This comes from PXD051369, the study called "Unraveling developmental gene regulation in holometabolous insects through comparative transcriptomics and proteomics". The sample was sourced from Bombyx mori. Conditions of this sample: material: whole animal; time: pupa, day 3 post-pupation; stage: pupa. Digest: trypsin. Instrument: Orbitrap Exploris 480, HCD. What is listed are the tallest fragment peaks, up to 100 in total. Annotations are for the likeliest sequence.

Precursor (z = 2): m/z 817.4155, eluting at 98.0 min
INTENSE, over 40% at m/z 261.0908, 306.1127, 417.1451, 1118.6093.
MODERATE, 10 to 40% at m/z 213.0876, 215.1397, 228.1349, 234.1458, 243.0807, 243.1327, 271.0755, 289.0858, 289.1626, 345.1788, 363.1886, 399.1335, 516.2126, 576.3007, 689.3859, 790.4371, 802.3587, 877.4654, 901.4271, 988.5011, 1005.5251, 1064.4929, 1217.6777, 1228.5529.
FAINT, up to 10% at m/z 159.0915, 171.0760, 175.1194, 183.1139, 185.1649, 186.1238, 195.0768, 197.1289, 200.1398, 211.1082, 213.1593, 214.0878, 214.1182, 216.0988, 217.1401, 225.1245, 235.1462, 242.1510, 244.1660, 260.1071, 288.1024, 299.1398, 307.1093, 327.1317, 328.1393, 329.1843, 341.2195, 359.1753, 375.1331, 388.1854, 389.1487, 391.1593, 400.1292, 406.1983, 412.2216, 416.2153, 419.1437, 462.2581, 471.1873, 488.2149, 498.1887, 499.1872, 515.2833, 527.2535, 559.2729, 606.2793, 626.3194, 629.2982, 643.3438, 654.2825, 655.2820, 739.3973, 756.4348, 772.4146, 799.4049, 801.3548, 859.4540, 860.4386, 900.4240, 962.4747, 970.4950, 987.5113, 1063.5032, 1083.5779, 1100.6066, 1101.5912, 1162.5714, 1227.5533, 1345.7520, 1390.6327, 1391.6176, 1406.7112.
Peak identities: 234.1458 (y2 +SK); 363.1886 (y3 +E); 462.2581 (y4 +V); 576.3007 (y5 +N); 689.3859 (y6 +L); 790.4371 (y7 +T); 877.4654 (y8 +S); 1005.5251 (y9 +Q); 1118.6093 (y10 +L); 1217.6777 (y11 +V); 289.0858 (b2 +(+26)-DM(ox)); 417.1451 (b3 +Q); 516.2126 (b4 +V); 629.2982 (b5 +L); 345.1788 (y3-H2O); 559.2729 (y5-NH3); 859.4540 (y8-H2O); 860.4386 (y8-NH3); 987.5113 (y9-H2O); 988.5011 (y9-NH3); 1100.6066 (y10-H2O); 1101.5912 (y10-NH3); 271.0755 (b2-H2O); 399.1335 (b3-H2O); 499.1872 (b4-NH3); 261.0908 (a2); 389.1487 (a3); 185.1649 (internal-VL-CO); 186.1238 (internal-NV-CO); 197.1289 (internal-TL-H2O); 200.1398 (internal-QV-CO); 213.1593 (internal-VL); 214.1182 (internal-NV); 215.1397 (internal-TL); 216.0988 (internal-QS); 228.1349 (internal-QV); 242.1510 (internal-LQ); 329.1843 (internal-LQS); 341.2195 (internal-QVL); 416.2153 (internal-STLN)
Sequence: (+26)-DM(ox)QVLQSTLNVESK
Confidence: strong
Also possible: none
Precursor error: +8.3 ppm | Bond coverage: 11 of 13 | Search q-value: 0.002 | Precursor neutral mass: 1632.816 Da